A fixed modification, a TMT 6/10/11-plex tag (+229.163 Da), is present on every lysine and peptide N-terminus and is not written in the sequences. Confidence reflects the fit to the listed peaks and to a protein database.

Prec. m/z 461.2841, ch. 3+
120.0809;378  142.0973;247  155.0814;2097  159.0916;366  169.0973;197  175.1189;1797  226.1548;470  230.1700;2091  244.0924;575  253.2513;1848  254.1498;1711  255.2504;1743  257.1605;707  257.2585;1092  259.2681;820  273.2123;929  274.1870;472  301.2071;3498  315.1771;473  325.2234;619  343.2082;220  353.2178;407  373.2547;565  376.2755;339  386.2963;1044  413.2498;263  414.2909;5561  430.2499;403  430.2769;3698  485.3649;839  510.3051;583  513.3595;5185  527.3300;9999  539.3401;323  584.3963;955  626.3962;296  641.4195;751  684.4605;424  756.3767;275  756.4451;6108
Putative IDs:
1) ALVAGDVPGVVR (prob. 99%)
Chemical formula: C59[13C]4H109N16[15N]O17
Calculated mass: 1380.8292 Da
Precursor error: +0.9 ppm
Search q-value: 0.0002
Species: Pisum sativum
Fragment ions: y1 +R at 175.12; y2 +V at 274.19; y3 +V at 373.25; y4 +G at 430.28; y5 +P at 527.33; y6 +V at 626.40; b1 +A at 301.21; b2 +L at 414.29; b3 +V at 513.36; b4 +A at 584.40; b5 +G at 641.42; b6 +D at 756.45; y2-NH3 at 257.16; y4-NH3 at 413.25; y5-NH3 at 510.31; a1 at 273.21; a2 at 386.30; a3 at 485.36; internal PG at 155.08; internal AGD at 244.09; internal VPG at 254.15; internal VPGV at 353.22; whole tag at 230.17

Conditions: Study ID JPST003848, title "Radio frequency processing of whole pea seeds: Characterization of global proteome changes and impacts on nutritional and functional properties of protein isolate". Taxon: Lathyrus oleraceus subsp. oleraceus. Conditions of this sample: material: seed protein isolate. Protein digestion was performed with trypsin. Measurements were performed with Q Exactive as the instrument.